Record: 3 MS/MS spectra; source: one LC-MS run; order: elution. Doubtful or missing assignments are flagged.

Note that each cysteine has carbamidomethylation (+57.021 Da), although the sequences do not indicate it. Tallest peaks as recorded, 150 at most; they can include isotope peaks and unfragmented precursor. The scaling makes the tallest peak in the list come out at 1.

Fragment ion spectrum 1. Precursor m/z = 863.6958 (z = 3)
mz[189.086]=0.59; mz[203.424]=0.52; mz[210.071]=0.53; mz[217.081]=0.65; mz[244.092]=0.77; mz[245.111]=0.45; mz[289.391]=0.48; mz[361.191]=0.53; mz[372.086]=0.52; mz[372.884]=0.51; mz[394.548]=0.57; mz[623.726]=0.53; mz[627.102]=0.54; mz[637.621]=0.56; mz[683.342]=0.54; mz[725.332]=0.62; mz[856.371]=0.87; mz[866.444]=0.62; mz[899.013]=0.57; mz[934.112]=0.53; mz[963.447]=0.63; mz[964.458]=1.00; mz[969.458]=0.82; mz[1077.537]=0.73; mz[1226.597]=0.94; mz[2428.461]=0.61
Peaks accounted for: 725.33 y5; 856.37 y6 +M; 969.46 y7 +I; 1226.60 y10 +SAV; 217.08 b2 +SE; 189.09 a2
Rank 1: SEQDQEESEGEDSAVIMDRFCK, tentative

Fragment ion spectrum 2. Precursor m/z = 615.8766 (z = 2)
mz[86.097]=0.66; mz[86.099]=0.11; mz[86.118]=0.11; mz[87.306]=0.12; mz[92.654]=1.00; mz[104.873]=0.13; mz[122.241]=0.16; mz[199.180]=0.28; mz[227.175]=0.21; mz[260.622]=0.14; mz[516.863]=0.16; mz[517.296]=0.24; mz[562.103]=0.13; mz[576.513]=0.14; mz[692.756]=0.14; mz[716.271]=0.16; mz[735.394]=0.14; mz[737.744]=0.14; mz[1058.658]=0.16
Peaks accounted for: 517.30 y5; 735.39 y7 +AF; 227.18 b2 +IL; 199.18 a2; 86.10 immonium L/I
Rank 1: ILIGVAFPTATK, good
Formula: C59H99N13O15 | Error: +0.2 ppm | Backbone bonds with an ion: 3 of 11 | Protein: protein-arginine deiminase (PADI1, A0A671YIK1) | Residues: 456-467

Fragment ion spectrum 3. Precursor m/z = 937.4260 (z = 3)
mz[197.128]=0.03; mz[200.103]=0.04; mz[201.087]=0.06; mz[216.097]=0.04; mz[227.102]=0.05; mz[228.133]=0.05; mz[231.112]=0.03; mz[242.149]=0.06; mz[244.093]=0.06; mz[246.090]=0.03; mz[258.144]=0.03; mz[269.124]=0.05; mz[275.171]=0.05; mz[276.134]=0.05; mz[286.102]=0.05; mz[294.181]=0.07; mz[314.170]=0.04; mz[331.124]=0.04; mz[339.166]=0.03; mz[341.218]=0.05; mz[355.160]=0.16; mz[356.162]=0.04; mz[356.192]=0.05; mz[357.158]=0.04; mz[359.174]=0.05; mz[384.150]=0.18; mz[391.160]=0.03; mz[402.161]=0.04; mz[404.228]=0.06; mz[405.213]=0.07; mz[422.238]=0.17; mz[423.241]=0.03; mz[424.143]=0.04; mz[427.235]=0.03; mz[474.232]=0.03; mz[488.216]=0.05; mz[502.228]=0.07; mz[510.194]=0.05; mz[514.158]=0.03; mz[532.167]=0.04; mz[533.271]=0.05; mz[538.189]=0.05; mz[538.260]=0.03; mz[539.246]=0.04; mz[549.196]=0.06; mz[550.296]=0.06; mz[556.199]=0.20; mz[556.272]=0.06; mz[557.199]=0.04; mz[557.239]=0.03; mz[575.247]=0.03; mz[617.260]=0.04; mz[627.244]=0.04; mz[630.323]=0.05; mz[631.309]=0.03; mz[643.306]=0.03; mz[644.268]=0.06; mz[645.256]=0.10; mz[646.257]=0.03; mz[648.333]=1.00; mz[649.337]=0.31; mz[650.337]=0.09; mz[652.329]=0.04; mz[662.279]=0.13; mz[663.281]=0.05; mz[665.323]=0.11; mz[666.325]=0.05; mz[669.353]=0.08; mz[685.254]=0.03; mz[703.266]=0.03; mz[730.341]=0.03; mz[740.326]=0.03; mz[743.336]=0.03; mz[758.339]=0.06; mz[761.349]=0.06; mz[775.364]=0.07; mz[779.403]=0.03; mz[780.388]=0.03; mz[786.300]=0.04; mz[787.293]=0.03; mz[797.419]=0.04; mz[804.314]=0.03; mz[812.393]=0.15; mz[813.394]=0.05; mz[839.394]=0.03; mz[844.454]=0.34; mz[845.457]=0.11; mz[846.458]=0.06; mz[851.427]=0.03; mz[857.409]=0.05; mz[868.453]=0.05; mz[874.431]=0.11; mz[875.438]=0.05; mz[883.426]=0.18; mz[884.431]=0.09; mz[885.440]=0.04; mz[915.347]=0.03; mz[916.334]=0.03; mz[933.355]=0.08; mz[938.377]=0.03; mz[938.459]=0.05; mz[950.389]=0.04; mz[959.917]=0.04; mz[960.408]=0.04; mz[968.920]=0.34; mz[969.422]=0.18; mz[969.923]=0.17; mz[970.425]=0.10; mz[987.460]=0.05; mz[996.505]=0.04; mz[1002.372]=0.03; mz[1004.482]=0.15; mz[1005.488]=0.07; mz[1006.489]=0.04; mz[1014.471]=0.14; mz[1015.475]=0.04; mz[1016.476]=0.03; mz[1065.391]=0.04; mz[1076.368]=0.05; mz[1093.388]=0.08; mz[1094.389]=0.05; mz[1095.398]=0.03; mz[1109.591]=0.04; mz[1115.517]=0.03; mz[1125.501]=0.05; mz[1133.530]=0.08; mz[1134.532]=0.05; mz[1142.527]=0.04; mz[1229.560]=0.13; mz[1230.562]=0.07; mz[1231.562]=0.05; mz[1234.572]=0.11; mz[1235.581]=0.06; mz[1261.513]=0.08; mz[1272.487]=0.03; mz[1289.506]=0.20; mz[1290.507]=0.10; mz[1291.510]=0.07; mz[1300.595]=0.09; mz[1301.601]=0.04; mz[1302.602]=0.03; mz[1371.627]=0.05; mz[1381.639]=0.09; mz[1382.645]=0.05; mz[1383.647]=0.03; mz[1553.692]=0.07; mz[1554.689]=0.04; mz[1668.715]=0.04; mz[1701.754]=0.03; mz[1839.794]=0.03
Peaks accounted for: 294.18 y2 +FK; 422.24 y3 +Q; 648.33 y5 +PE; 844.45 y7 +PV; 1004.48 y8 +C; 1133.53 y9 +E; 1234.57 y10 +T; 1381.64 y11 +F; 1553.69 y13 +GD; 1668.72 y14 +D; 1839.79 y16 +GN; 968.92 y17^2 +P; 549.20 b5; 662.28 b6 +I; 775.36 b7 +L; 874.43 b8 +V; 404.23 y3-18; 405.21 y3-17; 533.27 y4-18; 630.32 y5-18; 631.31 y5-17; 987.46 y8-17; 1115.52 y9-18; 740.33 y12-17^2; 959.92 y17-18^2; 286.10 b3-18; 532.17 b5-17; 644.27 b6-18; 645.26 b6-17; 758.34 b7-17; 857.41 b8-17; 197.13 int. VP; 227.10 int. PE; 228.13 int. NI; 246.09 int. MN; 269.12 int. PGN; 276.13 int. QF; 341.22 int. NIL; 355.16 int. PEQ; 357.16 int. CPV; 359.17 int. MNI; 384.15 int. PGND; 488.22 int. EMNI; 502.23 int. PEQF; 556.20 int. PGNDGD; 356.16 int. PEQ+i; 423.24 y3+i; 557.20 int. PGNDGD+i; 646.26 b6-17+i; 649.34 y5+i; 650.34 y5+2i; 663.28 b6+i; 845.46 y7+i; 846.46 y7+2i; 875.44 b8+i; 969.42 y17^2+i; 969.92 y17^2+2i; 970.43 y17^2+3i; 1005.49 y8+i; 1006.49 y8+2i; 1134.53 y9+i; 1235.58 y10+i; 1382.65 y11+i; 1383.65 y11+2i; 1554.69 y13+i
Rank 1: SSEMNILVPGNDGDFTECPVPEQFK, firm
Formula: C121H184N30O43S2 | Error: -0.5 ppm | Backbone bonds with an ion: 15 of 24 | Protein: Adenylyl cyclase-associated protein (CAP1, A0A671U7N5) | Residues: 436-460

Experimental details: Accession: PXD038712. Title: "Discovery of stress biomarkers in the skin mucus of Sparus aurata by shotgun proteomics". The sample material stems from Sparus aurata. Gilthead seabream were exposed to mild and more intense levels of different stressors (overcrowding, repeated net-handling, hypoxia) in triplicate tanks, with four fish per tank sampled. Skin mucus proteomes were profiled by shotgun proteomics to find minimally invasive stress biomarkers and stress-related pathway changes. The sample: material: skin mucus; treatment: hypoxia. Proteins were cut into peptides with trypsin. Measured on Q Exactive.